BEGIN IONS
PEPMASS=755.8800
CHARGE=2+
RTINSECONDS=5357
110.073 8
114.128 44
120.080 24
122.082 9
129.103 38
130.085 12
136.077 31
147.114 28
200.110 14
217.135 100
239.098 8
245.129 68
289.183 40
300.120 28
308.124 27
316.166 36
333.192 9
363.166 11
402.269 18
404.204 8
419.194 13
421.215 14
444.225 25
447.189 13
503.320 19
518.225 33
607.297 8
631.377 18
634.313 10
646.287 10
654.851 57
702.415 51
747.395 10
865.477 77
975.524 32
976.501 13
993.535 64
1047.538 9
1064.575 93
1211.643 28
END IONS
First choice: SDPFAQYAQTIAAK
Match probability: 99%
Calculated mass: 1509.7464 Da
Explained intensity: 85%
Bond coverage: 11 of 13
Peak assignments: y1 (147.114) | y3 (289.183) | y4 (402.269) | y5 (503.320) | y6 (631.377) | y7 (702.415) | y8 (865.477) | y9 (993.535) | y10 (1064.575) | y11 (1211.643) | y12²⁺ (654.851) | b3 (300.120) | b4 (447.189) | b5 (518.225) | b6 (646.287) | y1-H2O (129.103) | y1-NH3 (130.085) | y9-H2O (975.524) | y9-NH3 (976.501) | y10-NH3 (1047.538) | a4 (419.194) | PF-CO internal (217.135) | PF internal (245.129) | PFA internal (316.166) | AQY internal (363.166) | PFAQ internal (444.225) | imm F (120.080) | imm Y (136.077)

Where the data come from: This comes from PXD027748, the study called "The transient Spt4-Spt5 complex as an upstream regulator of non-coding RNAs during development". The sample comes from Paramecium tetraurelia. Conditions of this sample: material: whole-cell extract; time: beginning of sexual cycle (meiosis); medium: WGP medium, then starved; extract: anti-FLAG immunoprecipitate. Protein cleavage by trypsin. The spectra were recorded on Q Exactive.